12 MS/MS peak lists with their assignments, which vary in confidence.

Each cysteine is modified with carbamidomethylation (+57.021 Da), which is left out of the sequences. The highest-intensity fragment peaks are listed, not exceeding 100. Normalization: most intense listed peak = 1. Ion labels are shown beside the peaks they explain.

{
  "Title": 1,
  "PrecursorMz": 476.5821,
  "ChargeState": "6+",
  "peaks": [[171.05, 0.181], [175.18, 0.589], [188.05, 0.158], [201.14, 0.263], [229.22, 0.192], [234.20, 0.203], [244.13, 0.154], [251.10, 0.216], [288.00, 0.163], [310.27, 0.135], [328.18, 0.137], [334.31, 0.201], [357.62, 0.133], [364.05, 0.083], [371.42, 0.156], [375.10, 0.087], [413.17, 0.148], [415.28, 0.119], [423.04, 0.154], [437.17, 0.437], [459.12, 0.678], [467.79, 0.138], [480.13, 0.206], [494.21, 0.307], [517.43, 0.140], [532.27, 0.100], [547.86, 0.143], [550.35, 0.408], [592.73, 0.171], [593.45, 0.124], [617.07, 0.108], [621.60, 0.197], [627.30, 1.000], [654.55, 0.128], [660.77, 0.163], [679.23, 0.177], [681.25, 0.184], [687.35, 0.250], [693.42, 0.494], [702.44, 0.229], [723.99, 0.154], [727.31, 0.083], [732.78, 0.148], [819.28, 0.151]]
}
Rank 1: no reliable match

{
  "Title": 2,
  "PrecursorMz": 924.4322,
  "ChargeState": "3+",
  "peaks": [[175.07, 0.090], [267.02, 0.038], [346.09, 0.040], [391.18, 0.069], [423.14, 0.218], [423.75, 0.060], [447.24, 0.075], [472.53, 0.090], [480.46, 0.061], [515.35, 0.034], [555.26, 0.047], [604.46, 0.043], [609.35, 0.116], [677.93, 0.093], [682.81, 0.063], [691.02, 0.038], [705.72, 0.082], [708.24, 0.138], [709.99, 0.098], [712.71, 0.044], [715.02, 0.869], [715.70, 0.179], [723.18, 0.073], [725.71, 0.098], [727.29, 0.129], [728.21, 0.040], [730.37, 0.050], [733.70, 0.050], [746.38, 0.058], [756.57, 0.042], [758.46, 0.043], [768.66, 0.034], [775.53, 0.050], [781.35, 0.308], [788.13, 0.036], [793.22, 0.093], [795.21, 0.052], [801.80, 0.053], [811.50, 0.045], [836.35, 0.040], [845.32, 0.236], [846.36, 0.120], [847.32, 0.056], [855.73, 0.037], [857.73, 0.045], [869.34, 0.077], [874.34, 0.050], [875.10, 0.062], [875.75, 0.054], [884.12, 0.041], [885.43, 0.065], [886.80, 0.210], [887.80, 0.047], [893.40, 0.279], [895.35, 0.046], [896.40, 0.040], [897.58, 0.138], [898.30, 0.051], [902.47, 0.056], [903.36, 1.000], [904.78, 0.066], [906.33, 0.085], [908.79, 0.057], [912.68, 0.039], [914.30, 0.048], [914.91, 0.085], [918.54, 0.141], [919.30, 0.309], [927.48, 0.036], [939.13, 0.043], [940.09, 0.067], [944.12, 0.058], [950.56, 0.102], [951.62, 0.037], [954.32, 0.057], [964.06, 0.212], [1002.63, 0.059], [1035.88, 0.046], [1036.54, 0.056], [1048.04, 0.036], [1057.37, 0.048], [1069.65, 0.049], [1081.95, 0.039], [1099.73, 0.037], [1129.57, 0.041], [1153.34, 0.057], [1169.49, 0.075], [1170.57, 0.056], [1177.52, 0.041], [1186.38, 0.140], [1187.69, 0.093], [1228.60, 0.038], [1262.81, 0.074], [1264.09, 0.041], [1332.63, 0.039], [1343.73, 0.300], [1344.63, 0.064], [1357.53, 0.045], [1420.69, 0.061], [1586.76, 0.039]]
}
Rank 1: none found

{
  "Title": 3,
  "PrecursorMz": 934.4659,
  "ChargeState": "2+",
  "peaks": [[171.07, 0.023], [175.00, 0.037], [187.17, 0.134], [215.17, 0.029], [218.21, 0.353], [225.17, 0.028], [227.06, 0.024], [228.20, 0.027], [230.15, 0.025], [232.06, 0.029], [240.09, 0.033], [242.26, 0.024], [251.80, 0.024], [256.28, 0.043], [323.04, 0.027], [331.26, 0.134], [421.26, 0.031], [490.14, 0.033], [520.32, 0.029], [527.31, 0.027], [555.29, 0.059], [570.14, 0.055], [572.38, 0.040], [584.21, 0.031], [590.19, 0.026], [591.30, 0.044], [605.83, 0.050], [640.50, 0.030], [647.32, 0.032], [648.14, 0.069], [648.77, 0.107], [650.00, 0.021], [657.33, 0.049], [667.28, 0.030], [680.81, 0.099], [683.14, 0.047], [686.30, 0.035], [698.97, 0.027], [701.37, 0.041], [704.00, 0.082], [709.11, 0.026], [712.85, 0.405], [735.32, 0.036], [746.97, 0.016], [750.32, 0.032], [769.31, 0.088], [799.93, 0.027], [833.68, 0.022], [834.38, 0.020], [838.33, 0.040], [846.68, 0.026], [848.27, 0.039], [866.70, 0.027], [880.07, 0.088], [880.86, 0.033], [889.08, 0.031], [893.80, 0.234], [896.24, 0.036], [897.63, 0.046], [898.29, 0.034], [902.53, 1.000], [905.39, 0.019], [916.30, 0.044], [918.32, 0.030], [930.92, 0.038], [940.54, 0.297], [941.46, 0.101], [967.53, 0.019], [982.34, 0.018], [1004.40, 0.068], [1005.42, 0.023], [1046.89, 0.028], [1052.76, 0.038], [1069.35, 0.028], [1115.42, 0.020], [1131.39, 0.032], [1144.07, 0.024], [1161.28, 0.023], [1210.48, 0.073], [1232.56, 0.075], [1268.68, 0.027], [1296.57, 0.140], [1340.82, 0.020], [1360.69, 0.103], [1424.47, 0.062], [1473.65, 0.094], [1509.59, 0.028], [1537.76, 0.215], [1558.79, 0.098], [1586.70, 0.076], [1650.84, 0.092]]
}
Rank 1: no peptide assigned

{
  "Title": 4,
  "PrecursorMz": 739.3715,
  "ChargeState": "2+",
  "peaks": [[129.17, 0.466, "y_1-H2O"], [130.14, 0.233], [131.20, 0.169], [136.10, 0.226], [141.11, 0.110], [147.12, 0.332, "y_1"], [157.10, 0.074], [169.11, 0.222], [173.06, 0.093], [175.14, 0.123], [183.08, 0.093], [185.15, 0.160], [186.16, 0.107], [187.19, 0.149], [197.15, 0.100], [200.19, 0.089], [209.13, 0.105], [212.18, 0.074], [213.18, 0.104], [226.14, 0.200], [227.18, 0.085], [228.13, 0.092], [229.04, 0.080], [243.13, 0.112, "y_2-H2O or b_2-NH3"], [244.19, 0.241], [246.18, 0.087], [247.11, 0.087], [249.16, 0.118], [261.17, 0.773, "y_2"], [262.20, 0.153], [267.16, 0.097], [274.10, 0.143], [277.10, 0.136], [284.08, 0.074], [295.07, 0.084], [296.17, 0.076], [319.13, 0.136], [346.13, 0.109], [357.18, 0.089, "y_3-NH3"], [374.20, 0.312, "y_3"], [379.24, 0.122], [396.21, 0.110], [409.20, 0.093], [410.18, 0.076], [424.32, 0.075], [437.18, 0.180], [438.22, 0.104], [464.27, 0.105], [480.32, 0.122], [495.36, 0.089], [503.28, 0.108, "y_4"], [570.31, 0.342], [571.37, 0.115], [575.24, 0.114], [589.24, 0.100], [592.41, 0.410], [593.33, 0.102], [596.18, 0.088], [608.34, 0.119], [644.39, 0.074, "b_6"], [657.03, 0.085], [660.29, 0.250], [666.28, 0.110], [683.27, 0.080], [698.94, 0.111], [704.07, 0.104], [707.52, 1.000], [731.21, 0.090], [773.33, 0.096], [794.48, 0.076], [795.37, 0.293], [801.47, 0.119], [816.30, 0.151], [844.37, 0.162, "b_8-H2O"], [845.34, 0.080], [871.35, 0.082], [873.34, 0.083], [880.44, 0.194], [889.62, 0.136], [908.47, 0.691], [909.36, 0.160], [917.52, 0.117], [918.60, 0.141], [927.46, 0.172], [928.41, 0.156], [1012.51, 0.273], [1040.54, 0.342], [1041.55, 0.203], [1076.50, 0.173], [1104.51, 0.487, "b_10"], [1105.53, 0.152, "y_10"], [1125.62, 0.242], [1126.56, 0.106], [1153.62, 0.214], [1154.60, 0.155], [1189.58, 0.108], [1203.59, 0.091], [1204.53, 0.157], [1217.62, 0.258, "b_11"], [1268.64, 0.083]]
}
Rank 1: QMISPSAM(+15.99)LEINK [90%]
PTMs: oxidation on M8

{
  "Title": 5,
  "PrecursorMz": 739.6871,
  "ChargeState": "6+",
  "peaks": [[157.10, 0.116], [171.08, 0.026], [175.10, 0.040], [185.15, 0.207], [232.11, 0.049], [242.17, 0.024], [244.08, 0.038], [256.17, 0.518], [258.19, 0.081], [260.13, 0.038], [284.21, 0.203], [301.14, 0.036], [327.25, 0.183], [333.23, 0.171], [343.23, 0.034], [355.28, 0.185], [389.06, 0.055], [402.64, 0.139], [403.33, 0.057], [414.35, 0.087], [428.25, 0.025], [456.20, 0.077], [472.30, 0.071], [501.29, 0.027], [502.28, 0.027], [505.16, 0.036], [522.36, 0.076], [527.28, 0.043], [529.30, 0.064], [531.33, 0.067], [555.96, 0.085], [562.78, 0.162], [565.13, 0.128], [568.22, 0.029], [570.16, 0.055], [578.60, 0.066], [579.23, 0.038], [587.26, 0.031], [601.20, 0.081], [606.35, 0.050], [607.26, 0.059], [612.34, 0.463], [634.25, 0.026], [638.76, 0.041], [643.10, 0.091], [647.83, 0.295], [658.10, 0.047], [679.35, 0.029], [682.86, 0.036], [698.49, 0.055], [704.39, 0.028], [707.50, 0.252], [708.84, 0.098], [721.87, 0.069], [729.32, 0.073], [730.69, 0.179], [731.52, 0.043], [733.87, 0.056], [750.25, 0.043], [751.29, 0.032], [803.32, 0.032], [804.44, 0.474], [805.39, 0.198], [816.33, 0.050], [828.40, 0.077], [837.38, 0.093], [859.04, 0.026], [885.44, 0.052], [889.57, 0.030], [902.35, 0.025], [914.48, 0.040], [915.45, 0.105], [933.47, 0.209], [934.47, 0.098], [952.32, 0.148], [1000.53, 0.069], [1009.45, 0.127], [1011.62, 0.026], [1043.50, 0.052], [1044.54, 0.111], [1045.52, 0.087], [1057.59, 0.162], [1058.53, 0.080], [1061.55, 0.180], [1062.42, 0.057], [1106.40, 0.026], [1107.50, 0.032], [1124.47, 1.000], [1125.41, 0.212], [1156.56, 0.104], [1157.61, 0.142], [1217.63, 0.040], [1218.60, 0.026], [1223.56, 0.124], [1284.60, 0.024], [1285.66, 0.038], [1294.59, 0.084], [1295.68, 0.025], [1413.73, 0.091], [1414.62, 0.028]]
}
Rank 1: no peptide assigned

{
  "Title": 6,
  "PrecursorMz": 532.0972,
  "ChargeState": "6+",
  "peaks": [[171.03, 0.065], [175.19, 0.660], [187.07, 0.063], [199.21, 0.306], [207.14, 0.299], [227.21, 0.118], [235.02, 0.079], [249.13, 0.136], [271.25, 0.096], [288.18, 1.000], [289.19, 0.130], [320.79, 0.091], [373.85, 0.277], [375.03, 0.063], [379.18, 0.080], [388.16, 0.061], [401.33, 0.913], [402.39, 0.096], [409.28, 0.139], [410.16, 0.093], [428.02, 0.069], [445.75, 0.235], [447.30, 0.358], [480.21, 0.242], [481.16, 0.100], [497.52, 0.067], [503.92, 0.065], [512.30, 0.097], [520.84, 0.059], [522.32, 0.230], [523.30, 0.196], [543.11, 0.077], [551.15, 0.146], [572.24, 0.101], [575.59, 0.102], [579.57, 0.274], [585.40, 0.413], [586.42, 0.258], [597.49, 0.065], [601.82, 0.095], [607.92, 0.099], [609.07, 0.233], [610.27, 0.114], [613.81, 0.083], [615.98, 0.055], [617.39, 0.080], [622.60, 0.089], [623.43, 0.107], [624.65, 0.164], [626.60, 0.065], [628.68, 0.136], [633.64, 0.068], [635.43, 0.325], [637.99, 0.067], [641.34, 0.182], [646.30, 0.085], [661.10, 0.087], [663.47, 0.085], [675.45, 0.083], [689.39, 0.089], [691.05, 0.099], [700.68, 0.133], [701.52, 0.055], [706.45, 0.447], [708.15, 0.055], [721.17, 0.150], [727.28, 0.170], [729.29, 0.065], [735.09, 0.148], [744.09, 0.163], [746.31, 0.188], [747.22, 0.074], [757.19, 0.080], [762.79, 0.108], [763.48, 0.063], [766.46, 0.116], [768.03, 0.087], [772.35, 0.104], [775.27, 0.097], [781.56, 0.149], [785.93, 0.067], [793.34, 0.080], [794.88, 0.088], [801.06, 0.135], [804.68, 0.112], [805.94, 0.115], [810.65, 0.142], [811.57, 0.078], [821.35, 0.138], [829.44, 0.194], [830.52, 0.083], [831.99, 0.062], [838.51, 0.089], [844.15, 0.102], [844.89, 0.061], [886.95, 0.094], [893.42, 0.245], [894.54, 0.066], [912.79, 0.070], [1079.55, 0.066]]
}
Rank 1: no peptide assigned

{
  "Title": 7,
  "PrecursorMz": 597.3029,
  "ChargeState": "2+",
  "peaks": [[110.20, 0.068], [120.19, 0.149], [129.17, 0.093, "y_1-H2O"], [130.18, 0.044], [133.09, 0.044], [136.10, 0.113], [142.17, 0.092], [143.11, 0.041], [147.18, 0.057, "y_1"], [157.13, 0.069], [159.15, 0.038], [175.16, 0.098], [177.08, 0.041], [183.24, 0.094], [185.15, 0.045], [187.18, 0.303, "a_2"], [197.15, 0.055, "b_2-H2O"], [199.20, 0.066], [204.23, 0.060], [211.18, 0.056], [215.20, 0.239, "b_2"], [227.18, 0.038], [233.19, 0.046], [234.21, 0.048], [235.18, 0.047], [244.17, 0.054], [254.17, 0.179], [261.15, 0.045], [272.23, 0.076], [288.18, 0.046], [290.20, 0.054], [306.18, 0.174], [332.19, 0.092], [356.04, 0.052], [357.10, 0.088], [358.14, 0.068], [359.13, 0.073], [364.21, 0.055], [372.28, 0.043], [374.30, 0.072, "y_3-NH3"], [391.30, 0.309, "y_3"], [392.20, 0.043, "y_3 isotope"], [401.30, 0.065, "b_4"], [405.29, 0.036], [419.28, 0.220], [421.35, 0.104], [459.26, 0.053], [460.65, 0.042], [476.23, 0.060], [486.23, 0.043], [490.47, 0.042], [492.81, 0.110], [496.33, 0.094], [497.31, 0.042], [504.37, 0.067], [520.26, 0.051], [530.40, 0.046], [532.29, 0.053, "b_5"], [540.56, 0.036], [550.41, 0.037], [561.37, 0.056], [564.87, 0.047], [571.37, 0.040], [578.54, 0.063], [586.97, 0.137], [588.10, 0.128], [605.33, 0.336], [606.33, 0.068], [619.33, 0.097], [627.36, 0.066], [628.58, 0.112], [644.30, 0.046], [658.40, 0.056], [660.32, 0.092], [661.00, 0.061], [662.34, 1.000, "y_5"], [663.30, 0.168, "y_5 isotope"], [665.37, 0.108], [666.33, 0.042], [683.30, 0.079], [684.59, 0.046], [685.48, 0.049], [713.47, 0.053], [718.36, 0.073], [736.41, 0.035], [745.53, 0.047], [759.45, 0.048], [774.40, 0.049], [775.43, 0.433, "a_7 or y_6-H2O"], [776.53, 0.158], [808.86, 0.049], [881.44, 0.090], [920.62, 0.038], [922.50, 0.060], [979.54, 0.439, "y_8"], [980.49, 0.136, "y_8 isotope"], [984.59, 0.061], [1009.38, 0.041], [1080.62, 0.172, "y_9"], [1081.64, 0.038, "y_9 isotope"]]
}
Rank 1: (+42.01)-ATVSMRDMLK [75%]

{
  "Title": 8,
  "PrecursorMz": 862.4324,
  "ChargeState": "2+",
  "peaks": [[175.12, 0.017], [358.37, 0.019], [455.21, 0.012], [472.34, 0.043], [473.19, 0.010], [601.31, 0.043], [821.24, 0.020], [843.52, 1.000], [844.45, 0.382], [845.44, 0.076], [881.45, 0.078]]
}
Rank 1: no peptide assigned

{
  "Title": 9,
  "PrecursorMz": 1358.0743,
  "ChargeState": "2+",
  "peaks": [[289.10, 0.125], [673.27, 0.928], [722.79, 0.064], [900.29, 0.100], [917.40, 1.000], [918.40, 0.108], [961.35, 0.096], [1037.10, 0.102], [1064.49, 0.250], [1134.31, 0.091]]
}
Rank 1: unidentified

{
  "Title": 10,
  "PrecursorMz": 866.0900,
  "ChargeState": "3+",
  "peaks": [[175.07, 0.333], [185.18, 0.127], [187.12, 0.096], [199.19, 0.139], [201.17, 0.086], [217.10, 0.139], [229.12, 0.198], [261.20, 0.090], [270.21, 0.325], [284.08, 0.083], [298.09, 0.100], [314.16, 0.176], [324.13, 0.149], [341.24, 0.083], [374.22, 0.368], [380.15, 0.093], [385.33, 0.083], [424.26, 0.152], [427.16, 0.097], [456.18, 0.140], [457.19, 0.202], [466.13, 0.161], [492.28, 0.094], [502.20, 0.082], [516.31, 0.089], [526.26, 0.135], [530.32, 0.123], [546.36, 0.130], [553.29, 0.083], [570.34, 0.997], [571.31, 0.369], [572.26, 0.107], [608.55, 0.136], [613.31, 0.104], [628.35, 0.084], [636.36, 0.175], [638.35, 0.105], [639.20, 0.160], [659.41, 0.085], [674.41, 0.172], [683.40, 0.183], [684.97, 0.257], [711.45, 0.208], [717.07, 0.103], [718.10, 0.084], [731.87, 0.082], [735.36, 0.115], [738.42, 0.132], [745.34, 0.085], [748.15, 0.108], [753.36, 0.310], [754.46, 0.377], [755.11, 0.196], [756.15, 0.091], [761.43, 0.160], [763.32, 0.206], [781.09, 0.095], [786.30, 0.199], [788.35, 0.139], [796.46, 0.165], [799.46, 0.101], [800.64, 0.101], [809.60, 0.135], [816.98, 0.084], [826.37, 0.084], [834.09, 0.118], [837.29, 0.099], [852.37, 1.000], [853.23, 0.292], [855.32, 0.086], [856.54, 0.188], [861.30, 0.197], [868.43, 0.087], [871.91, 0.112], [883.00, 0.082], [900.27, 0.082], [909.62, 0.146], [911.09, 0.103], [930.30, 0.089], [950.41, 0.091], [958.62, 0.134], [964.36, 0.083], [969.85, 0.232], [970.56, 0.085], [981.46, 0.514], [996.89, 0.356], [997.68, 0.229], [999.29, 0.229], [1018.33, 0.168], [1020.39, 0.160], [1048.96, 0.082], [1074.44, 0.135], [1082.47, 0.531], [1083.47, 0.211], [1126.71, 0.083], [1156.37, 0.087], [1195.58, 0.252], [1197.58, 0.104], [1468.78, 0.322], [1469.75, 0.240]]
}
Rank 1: none found

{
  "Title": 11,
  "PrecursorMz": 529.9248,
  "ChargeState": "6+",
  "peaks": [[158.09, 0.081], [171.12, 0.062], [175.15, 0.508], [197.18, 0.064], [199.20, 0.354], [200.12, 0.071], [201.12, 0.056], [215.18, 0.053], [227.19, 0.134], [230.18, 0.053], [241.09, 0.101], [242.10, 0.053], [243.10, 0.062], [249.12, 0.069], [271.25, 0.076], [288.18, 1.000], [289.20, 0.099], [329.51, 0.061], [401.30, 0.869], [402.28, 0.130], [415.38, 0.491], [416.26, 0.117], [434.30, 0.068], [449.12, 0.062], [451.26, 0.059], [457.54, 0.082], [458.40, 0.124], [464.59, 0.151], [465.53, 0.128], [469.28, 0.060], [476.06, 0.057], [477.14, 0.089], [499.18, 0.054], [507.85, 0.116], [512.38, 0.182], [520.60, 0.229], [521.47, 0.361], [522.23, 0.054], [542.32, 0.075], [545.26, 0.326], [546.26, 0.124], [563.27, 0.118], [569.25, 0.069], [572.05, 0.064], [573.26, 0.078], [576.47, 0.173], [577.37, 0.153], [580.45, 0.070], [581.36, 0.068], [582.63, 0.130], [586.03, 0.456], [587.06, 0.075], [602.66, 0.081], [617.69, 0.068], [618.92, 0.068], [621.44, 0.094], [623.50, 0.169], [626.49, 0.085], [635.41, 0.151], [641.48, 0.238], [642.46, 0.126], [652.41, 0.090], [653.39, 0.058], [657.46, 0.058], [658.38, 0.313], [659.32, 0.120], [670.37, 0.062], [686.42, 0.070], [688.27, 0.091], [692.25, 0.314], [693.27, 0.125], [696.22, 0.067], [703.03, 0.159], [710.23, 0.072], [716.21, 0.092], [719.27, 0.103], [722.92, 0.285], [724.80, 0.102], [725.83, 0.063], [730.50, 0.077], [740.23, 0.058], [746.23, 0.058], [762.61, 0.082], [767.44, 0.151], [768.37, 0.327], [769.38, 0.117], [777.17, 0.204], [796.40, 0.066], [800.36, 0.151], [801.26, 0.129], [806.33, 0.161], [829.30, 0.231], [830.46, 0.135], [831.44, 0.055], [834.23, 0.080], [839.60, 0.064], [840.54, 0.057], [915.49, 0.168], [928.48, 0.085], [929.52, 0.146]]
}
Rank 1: not identified

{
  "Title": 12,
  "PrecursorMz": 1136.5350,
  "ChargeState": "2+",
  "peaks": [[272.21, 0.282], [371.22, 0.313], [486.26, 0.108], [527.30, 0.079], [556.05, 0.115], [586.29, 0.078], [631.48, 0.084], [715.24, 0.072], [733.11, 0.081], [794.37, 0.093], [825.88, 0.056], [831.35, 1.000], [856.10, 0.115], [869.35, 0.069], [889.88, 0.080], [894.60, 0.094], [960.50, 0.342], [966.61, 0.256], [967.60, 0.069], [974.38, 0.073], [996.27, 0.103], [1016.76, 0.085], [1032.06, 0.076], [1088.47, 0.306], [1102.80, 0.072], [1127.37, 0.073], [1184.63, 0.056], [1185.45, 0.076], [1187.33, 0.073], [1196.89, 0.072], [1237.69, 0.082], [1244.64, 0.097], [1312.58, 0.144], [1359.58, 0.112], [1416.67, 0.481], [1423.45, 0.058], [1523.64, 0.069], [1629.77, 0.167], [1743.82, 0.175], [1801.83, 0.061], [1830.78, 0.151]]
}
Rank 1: not identified

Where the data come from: Sample: Homo sapiens. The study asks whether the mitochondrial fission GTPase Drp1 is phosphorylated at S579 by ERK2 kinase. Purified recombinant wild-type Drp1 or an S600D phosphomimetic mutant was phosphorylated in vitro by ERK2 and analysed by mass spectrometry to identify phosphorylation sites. SDS-PAGE gel bands reduced (TCEP), alkylated (iodoacetamide), in-gel trypsin digested; nanoAcquity UPLC on CSH C18, 60 min gradient; Orbitrap Fusion top-speed DDA, Orbitrap MS1 at 240,000, HCD with ion trap MS/MS. Data were collected on Orbitrap Fusion. Expect fragment mass errors of up to 0.5 m/z.